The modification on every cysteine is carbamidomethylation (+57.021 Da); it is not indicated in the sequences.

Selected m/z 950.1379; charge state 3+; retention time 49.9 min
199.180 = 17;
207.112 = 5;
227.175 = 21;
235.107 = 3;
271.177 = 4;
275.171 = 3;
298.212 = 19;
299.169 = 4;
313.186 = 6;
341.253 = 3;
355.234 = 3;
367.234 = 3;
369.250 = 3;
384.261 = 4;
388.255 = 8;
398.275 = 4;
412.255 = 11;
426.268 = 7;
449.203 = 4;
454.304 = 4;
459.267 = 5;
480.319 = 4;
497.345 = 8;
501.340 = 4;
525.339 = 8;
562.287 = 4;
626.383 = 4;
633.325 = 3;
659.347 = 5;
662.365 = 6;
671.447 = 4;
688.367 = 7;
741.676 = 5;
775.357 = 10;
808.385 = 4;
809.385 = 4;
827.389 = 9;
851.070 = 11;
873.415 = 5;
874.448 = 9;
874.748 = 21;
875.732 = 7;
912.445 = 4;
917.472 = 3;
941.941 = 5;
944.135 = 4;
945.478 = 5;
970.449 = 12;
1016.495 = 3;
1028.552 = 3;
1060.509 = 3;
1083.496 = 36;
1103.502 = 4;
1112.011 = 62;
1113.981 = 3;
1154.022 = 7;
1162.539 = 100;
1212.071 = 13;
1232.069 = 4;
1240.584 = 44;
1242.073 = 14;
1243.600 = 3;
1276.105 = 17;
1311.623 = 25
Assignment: LLAAGVTGPEGHEMSRPEEVEAEAVNR, 99%
Modifications: none
Calculated monoisotopic mass: 2847.3821 Da
Explained intensity: 75%
Bond coverage: 14 of 26
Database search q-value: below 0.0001
Order not fixed by the main ion series: P9-E10, E13-E18, E19-E21, A22-E23, A24-R27
Peak annotations: 1162.539 = y21++, 1112.011 = y20++, 1240.584 = y23++, 1083.496 = y19++, 1311.623 = y25++, 227.175 = b2, 874.748 = y25+++, 298.212 = b3, 1276.105 = y24++, 199.180 = a2, 1212.071 = y22++, 970.449 = y17++, 851.070 = y24+++, 497.345 = a6, 525.339 = b6, 426.268 = b5, 1154.022 = y21-NH3++, 313.186 = int LAAG, 459.267 = y4, 941.941 = y16++, 659.347 = y6, 873.415 = y15++, 398.275 = a5, 912.445 = y26+++, 1232.069 = y23-NH3++, 299.169 = int AAGV, 626.383 = b7, 1103.502 = y20-NH3++, 944.135 = p-H2O+++, 369.250 = b4, 1016.495 = y9, 341.253 = a4

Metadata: The sample under study is from Nasonia vitripennis. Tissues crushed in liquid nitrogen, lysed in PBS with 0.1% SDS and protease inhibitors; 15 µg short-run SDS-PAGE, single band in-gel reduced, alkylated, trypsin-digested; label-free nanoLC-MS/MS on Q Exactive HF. The peptides result from digestion with trypsin. Instrument: Q Exactive HF.